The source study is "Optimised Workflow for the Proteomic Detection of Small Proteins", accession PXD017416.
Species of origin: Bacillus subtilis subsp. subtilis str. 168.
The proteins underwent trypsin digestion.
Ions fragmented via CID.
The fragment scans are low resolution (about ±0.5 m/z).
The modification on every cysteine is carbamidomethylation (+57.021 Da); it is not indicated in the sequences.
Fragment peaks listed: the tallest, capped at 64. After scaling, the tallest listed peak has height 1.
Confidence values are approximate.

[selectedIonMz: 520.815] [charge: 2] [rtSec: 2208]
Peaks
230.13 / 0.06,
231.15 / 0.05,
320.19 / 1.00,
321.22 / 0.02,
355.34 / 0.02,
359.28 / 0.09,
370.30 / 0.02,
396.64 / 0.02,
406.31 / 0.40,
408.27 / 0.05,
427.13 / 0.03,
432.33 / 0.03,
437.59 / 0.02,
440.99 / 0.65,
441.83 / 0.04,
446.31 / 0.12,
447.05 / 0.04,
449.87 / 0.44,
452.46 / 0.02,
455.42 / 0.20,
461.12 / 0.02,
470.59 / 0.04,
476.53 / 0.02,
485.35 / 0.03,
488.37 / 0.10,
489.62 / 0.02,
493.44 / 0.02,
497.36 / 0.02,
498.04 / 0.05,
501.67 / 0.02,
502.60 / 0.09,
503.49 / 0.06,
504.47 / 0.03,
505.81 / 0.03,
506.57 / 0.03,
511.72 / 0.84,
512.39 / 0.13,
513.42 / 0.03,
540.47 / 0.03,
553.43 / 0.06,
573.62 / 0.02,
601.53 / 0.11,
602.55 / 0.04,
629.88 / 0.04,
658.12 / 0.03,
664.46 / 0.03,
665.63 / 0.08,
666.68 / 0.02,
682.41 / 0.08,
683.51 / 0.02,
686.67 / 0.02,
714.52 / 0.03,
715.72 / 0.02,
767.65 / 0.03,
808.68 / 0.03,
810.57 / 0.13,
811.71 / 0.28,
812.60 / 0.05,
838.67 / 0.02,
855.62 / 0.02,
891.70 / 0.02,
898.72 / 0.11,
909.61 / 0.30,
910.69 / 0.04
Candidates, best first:
1. AASPIIEKVL (90%)
Mods: none | Formula: C48H85N11O14 | Calculated monoisotopic mass: 1039.6277 Da | Share of listed intensity explained: 63% | Bonds covered: 9 of 9 | Protein match: Large ribosomal subunit protein uL22 (rplV, P42060) | Position in protein: 42-51 | Neutral mass: 1039.615 Da | Cleavage: one end was not made by the enzyme
Peaks accounted for: 230.13 (b(3)); 359.28 (y(3)); 406.31 (y(7)^2); 440.99 (y(8)-H2O^2); 449.87 (y(8)^2); 455.42 (b(9)^2); 485.35 (y(9)^2); 488.37 (y(4)); 511.72 (precursor-H2O^2); 553.43 (b(6)); 601.53 (y(5)); 602.55 (y(5) M+1); 664.46 (b(7)-H2O); 682.41 (b(7)); 683.51 (b(7) M+1); 714.52 (y(6)); 715.72 (y(6) M+1); 810.57 (b(8)); 811.71 (y(7)); 812.60 (y(7) M+1); 898.72 (y(8)); 909.61 (b(9)); 910.69 (b(9) M+1)